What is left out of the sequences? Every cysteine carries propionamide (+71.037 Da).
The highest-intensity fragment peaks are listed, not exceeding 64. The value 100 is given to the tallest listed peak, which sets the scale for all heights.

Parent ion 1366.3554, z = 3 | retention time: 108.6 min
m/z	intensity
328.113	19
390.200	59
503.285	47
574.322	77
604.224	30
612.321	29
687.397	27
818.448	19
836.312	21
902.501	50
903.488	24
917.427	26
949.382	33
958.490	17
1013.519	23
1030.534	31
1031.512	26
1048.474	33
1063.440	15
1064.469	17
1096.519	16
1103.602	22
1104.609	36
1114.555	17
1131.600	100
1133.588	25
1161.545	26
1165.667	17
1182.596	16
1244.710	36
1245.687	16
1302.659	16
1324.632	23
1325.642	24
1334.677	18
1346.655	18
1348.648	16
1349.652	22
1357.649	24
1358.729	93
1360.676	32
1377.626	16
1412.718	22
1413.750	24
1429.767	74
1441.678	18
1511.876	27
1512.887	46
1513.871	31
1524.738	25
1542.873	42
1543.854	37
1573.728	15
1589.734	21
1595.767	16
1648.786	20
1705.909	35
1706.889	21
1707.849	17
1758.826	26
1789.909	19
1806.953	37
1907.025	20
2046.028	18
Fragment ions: 328.11 (int PDD), 390.20 (y3+), 503.29 (y4+), 574.32 (y5+), 604.22 (int PDDFE), 687.40 (y6+), 902.50 (y8+), 917.43 (b8+), 1013.52 (y9-NH3+), 1030.53 (y9+), 1048.47 (b9+), 1114.56 (y10-NH3+), 1131.60 (y10+), 1161.55 (b10+), 1302.66 (y23-NH3++), 1358.73 (y12+), 1360.68 (prec-NH3+++), 1412.72 (y13-NH3+), 1429.77 (y13+), 1542.87 (y14+), 1589.73 (b14+), 1705.91 (y15+), 1789.91 (y16-NH3+), 1806.95 (y16+)
Matches:
- IVPDDFETMLNSNINDLLM[Oxidation]VTYLANLTQSQIALNEK 85%
Modifications: oxidation on M19; Chemical formula: C179H290N44O61S2; Error: +1.4 ppm; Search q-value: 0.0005; Protein's organism: Homo sapiens

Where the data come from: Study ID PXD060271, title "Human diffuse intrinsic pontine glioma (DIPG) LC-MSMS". Taxonomy: Homo sapiens. Digestion was done with trypsin. Spectra were acquired by HCD fragmentation; the instrument was Q Exactive HF.